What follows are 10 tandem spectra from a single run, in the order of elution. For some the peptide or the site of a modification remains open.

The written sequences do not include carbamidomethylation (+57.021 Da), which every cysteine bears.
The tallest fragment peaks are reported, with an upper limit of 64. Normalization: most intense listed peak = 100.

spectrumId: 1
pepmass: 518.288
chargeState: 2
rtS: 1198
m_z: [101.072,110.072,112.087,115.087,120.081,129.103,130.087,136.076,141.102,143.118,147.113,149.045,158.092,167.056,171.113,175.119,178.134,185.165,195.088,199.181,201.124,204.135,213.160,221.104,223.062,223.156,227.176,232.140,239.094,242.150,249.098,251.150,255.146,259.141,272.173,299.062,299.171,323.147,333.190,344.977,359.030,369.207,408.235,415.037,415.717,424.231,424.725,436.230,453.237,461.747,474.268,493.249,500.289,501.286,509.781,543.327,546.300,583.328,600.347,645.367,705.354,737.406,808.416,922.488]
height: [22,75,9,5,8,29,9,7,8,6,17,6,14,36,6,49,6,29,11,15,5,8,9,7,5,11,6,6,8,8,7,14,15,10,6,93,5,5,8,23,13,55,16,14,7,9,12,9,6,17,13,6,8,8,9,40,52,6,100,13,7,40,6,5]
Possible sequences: {"LGQHGPLTGR": "near certain"}
Molecular formula: C44H74N16O13
What each peak is: 175.12 -> y1, 232.14 -> y2, 333.19 -> y3, 543.33 -> y5, 600.35 -> y6, 737.41 -> y7, 369.21 -> y7(2+), 922.49 -> y9, 461.75 -> y9(2+), 171.11 -> b2, 299.17 -> b3, 436.23 -> b4, 493.25 -> b5, 158.09 -> y1-NH3, 583.33 -> y6-NH3, 424.23 -> y8-H2O(2+), 424.73 -> y8-NH3(2+), 453.24 -> y9-NH3(2+), 143.12 -> a2, 408.24 -> a4, 509.78 -> precursor-NH3(2+), 195.09 -> int. HG, 323.15 -> int. GQH, 101.07 -> imm. Q, 110.07 -> imm. H, 112.09 -> imm. R-NH3

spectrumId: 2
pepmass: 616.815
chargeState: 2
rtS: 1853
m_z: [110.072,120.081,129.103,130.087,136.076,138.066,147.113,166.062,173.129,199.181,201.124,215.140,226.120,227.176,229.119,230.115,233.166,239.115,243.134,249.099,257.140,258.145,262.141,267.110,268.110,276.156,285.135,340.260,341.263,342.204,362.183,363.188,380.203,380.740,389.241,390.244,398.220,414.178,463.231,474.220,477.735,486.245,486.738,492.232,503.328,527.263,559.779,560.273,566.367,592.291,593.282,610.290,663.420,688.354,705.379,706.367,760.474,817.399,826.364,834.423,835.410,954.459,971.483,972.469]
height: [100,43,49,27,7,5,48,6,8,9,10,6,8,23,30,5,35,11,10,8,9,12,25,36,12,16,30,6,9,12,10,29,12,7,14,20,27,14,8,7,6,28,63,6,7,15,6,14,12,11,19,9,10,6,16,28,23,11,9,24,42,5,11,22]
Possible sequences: {"IFHELTQ(+0.98)TDK": "very likely"}
Molecular formula: C55H85N13O19
What each peak is: 147.11 -> y1, 262.14 -> y2, 363.19 -> y3, 492.23 -> y4, 593.28 -> y5, 706.37 -> y6, 835.41 -> y7, 972.47 -> y8, 486.74 -> y8(2+), 560.27 -> y9(2+), 398.22 -> b3, 527.26 -> b4, 971.48 -> b8, 486.25 -> b8(2+), 129.10 -> y1-H2O, 130.09 -> y1-NH3, 474.22 -> y4-H2O, 688.35 -> y6-H2O, 817.40 -> y7-H2O, 954.46 -> b8-NH3, 477.74 -> b8-NH3(2+), 233.17 -> a2, 215.14 -> int. LT, 239.12 -> int. HE-CO, 243.13 -> int. EL, 249.10 -> int. HE-H2O, 257.14 -> int. FH-CO, 267.11 -> int. HE, 285.14 -> int. FH, 414.18 -> int. FHE, 110.07 -> imm. H, 120.08 -> imm. F

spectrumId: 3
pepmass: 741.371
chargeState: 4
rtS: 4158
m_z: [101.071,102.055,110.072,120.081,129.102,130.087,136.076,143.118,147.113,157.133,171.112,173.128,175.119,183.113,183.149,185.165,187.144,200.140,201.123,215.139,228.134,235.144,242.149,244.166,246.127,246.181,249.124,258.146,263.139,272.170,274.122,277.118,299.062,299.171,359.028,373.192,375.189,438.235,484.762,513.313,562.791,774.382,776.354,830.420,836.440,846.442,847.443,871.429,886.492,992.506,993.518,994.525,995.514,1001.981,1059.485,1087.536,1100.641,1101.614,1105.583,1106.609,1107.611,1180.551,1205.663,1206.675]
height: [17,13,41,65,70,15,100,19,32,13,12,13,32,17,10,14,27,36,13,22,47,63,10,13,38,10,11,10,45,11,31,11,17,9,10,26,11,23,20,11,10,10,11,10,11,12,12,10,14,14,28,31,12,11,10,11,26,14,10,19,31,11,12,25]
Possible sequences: {"YVINLADGNGNTALHYSVSHSNFEIVK": "very likely"}
Molecular formula: C132H200N36O42
What each peak is: 147.11 -> y1, 246.18 -> y2, 836.44 -> y7, 830.42 -> y14(2+), 1087.54 -> y20(2+), 1180.55 -> y22(2+), 263.14 -> b2, 846.44 -> b8, 129.10 -> y1-H2O, 130.09 -> y1-NH3, 235.14 -> a2, 299.17 -> int. NLA, 102.06 -> imm. E, 110.07 -> imm. H, 120.08 -> imm. F, 136.08 -> imm. Y, 847.44 -> b8 M+1

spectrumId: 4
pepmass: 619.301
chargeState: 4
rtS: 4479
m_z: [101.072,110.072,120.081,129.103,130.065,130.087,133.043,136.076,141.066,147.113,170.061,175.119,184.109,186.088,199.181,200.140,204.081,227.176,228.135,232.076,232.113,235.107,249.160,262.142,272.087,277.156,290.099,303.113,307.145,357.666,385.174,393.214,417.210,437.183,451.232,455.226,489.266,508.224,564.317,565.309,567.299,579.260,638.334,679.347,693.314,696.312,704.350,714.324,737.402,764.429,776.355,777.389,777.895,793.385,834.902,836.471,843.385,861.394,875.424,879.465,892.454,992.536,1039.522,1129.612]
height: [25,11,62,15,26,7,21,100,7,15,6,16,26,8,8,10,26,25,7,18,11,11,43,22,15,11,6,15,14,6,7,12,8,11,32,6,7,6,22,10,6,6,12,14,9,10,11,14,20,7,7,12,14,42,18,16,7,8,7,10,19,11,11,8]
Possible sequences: {"YLCAANIDFYNHLDKFNIDK": "near certain"}
Molecular formula: C113H164N28O33S
What each peak is: 147.11 -> y1, 262.14 -> y2, 489.27 -> y4, 764.43 -> y6, 879.47 -> y7, 992.54 -> y8, 1129.61 -> y9, 565.31 -> y9(2+), 777.39 -> y12(2+), 834.90 -> y13(2+), 277.16 -> b2, 437.18 -> b3, 508.22 -> b4, 579.26 -> b5, 693.31 -> b6, 129.10 -> y1-H2O, 130.09 -> y1-NH3, 249.16 -> a2, 303.11 -> int. CAA, 110.07 -> imm. H, 120.08 -> imm. F, 133.04 -> imm. C(cam), 136.08 -> imm. Y, 777.90 -> y12(2+) M+1

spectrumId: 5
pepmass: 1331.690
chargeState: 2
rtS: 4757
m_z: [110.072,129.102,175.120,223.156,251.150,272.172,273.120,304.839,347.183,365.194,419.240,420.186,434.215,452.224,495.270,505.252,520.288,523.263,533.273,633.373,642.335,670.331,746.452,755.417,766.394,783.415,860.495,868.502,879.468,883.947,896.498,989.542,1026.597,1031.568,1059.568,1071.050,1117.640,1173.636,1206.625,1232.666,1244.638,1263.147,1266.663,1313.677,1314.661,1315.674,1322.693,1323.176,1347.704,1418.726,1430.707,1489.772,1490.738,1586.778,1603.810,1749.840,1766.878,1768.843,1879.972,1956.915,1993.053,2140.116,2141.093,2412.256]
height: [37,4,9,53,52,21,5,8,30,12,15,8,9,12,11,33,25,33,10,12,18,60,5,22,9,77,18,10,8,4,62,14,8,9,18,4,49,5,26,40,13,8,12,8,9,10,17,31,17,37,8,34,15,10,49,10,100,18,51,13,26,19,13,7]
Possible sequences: {"HINSAFLIYNAADDKENLITFPR": "near certain"}
Molecular formula: C121H184N32O36
What each peak is: 175.12 -> y1, 272.17 -> y2, 419.24 -> y3, 520.29 -> y4, 633.37 -> y5, 746.45 -> y6, 860.50 -> y7, 989.54 -> y8, 1117.64 -> y9, 1232.67 -> y10, 1347.70 -> y11, 1418.73 -> y12, 1489.77 -> y13, 1603.81 -> y14, 1766.88 -> y15, 883.95 -> y15(2+), 1879.97 -> y16, 1993.05 -> y17, 2140.12 -> y18, 2412.26 -> y21, 1206.63 -> y21(2+), 1263.15 -> y22(2+), 251.15 -> b2, 365.19 -> b3, 452.22 -> b4, 523.26 -> b5, 670.33 -> b6, 783.42 -> b7, 896.50 -> b8, 1059.57 -> b9, 1244.64 -> b11, 1315.67 -> b12, 1430.71 -> b13, 1586.78 -> y14-NH3, 1749.84 -> y15-NH3, 347.18 -> b3-H2O, 434.22 -> b4-H2O, 505.25 -> b5-H2O, 766.39 -> b7-NH3, 879.47 -> b8-NH3, 223.16 -> a2, 495.27 -> a5, 642.34 -> a6, 755.42 -> a7, 868.50 -> a8, 1031.57 -> a9, 1322.69 -> precursor-H2O(2+), 1323.18 -> precursor-NH3(2+), 273.12 -> int. NSA, 420.19 -> int. NSAF, 110.07 -> imm. H

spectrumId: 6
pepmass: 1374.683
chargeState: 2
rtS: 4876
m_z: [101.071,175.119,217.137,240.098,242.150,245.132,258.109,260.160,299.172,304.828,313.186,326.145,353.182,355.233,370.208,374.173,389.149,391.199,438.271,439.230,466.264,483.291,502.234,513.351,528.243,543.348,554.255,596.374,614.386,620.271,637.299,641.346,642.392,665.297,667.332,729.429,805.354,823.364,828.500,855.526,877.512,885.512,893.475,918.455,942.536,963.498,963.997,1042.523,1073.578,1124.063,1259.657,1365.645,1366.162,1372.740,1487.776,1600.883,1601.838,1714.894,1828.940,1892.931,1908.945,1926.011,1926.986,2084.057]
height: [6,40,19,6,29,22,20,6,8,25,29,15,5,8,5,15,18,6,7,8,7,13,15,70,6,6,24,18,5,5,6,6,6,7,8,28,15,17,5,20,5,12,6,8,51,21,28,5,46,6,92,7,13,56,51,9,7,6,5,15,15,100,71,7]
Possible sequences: {"LMEQYGTPNNIDIWMGGVSEPLKR": "near certain"}
Molecular formula: C121H190N32O37S2
What each peak is: 175.12 -> y1, 513.35 -> y4, 642.39 -> y5, 729.43 -> y6, 828.50 -> y7, 885.51 -> y8, 942.54 -> y9, 1073.58 -> y10, 1259.66 -> y11, 1372.74 -> y12, 1487.78 -> y13, 1714.89 -> y15, 1828.94 -> y16, 1926.01 -> y17, 963.50 -> y17(2+), 2084.06 -> y19, 1042.52 -> y19(2+), 1124.06 -> y20(2+), 245.13 -> b2, 374.17 -> b3, 502.23 -> b4, 665.30 -> b5, 823.36 -> b7, 1908.95 -> y17-NH3, 805.35 -> b7-H2O, 217.14 -> a2, 637.30 -> a5, 1366.16 -> precursor-NH3(2+), 240.10 -> int. EQ-H2O, 258.11 -> int. EQ, 326.15 -> int. PNN, 389.15 -> int. MEQ, 439.23 -> int. PNNI, 554.26 -> int. PNNID, 101.07 -> imm. Q, 964.00 -> y17(2+) M+1

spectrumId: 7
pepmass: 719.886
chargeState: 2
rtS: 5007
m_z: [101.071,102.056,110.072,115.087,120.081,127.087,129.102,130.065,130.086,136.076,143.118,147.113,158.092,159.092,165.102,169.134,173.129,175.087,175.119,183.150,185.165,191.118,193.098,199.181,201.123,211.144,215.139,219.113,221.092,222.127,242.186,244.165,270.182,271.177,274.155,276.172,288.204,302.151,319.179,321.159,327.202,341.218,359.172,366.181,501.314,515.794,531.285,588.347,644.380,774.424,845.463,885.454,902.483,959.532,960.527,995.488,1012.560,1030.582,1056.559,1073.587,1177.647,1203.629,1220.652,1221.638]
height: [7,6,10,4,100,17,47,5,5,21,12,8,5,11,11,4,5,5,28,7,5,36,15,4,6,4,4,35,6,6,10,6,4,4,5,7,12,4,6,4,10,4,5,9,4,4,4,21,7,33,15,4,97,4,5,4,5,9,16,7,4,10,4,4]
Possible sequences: {"AFFK(+43.01)GAWSNVLR": "likely", "(+43.01)-AFFKGAWSNVLR": "long shot"}
The fragments leave the site open.
What each peak is (best match): 175.12 -> y1, 288.20 -> y2, 501.31 -> y4, 588.35 -> y5, 774.42 -> y6, 845.46 -> y7, 902.48 -> y8, 1073.59 -> y9, 1220.65 -> y10, 219.11 -> b2, 366.18 -> b3, 158.09 -> y1-NH3, 271.18 -> y2-NH3, 885.45 -> y8-NH3, 1056.56 -> y9-NH3, 1203.63 -> y10-NH3, 191.12 -> a2, 319.18 -> int. FK(+43.01), 327.20 -> int. NVL, 120.08 -> imm. F, 159.09 -> imm. W

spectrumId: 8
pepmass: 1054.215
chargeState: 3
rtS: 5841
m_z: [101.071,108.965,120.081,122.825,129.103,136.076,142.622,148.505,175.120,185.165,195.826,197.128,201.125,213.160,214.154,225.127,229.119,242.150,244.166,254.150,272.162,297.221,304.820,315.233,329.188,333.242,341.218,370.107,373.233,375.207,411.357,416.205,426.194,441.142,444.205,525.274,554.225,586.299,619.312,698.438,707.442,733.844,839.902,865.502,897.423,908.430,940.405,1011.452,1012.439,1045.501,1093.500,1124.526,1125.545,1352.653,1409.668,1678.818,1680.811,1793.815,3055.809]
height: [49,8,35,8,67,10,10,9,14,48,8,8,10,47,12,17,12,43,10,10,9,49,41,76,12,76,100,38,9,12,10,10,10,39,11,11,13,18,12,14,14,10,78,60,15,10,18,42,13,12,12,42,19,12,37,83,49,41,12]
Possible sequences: {"VIQLGTLVDNLTVDPATGDILAGCHPNPMK at M+1": "very likely"}
Molecular formula: C137H227N37O44S2
What each peak is: 375.21 -> y3, 586.30 -> y5, 940.41 -> y8, 1011.45 -> y9, 1124.53 -> y10, 619.31 -> y11(2+), 1352.65 -> y12, 1409.67 -> y13, 1678.82 -> y16, 839.90 -> y16(2+), 1793.82 -> y17, 897.42 -> y17(2+), 213.16 -> b2, 341.22 -> b3, 129.10 -> y1-H2O, 1045.50 -> y20-NH3(2+), 707.44 -> b7-H2O, 185.17 -> a2, 242.15 -> int. LAG, 254.15 -> int. LGT-H2O, 272.16 -> int. LGT, 101.07 -> imm. Q

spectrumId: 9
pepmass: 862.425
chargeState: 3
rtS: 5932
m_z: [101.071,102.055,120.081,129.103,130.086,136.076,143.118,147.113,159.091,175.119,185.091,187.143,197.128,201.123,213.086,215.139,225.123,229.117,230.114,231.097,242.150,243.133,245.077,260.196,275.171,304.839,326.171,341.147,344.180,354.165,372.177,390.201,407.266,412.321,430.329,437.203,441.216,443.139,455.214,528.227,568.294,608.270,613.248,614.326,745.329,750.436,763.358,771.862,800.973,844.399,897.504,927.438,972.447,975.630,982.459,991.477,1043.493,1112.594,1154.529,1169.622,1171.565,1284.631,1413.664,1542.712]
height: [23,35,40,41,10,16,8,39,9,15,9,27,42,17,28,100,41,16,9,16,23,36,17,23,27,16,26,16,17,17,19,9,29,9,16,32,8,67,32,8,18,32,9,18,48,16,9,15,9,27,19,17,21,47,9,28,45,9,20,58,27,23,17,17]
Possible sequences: {"ELETLQQTVEELQAQVHSMDGAK at M+1": "very likely"}
Molecular formula: C108H178N30O41S
What each peak is: 147.11 -> y1, 275.17 -> y3, 390.20 -> y4, 608.27 -> y6, 745.33 -> y7, 844.40 -> y8, 972.45 -> y9, 1043.49 -> y10, 1284.63 -> y12, 1413.66 -> y13, 1542.71 -> y14, 771.86 -> y14(2+), 243.13 -> b2, 372.18 -> b3, 1171.57 -> b10, 129.10 -> y1-H2O, 130.09 -> y1-NH3, 201.12 -> y2-NH3, 1154.53 -> y11-NH3, 763.36 -> y14-NH3(2+), 927.44 -> y17-NH3(2+), 991.48 -> y18-NH3(2+), 225.12 -> b2-H2O, 354.17 -> b3-H2O, 455.21 -> b4-H2O, 568.29 -> b5-H2O, 102.06 -> a1, 215.14 -> a2, 344.18 -> a3, 213.09 -> int. ET-H2O, 229.12 -> int. VE, 230.11 -> int. QT, 231.10 -> int. ET, 242.15 -> int. LQ, 101.07 -> imm. Q

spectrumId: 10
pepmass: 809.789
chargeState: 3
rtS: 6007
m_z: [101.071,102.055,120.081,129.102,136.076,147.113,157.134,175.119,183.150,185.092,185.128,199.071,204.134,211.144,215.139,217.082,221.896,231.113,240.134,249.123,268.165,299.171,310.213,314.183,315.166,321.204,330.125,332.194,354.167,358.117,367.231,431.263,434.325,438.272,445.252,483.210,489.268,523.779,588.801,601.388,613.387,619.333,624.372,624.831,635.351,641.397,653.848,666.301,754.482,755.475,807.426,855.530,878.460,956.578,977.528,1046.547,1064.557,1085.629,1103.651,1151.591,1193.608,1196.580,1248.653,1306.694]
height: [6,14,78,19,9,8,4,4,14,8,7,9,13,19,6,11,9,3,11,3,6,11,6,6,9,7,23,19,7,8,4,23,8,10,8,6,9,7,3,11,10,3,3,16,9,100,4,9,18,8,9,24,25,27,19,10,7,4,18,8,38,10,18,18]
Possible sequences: {"QEIEKPVAVSELFTTLPIVQGK at M+1": "likely", "Q(+0.98)EIEKPVAVSELFTTLPIVQGK": "long shot"}
Deamidation and a 13C precursor both add about 1 Da.
What each peak is (best match): 147.11 -> y1, 204.13 -> y2, 332.19 -> y3, 431.26 -> y4, 641.40 -> y6, 321.20 -> y6(2+), 754.48 -> y7, 855.53 -> y8, 956.58 -> y9, 1103.65 -> y10, 129.10 -> y1-H2O, 314.18 -> y3-H2O, 315.17 -> y3-NH3, 624.37 -> y6-NH3, 1085.63 -> y10-H2O, 354.17 -> b3-NH3, 483.21 -> b4-NH3, 807.43 -> b7-NH3, 878.46 -> b8-NH3, 977.53 -> b9-NH3, 489.27 -> b9-NH3(2+), 1064.56 -> b10-NH3, 1193.61 -> b11-NH3, 1306.69 -> b12-NH3, 653.85 -> b12-NH3(2+), 101.07 -> a1, 183.15 -> int. LP-CO, 199.07 -> int. SE-H2O, 211.14 -> int. LP, 215.14 -> int. TL, 217.08 -> int. SE, 231.11 -> int. FT-H2O, 249.12 -> int. FT, 268.17 -> int. PVA, 310.21 -> int. PIV, 438.27 -> int. PIVQ, 102.06 -> imm. E, 120.08 -> imm. F

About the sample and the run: Taxon: Homo sapiens. Sample conditions: material: liver tissue; method: LC-MS/MS, Q Exactive HF. Protease used: trypsin. MS/MS fragmentation: HCD.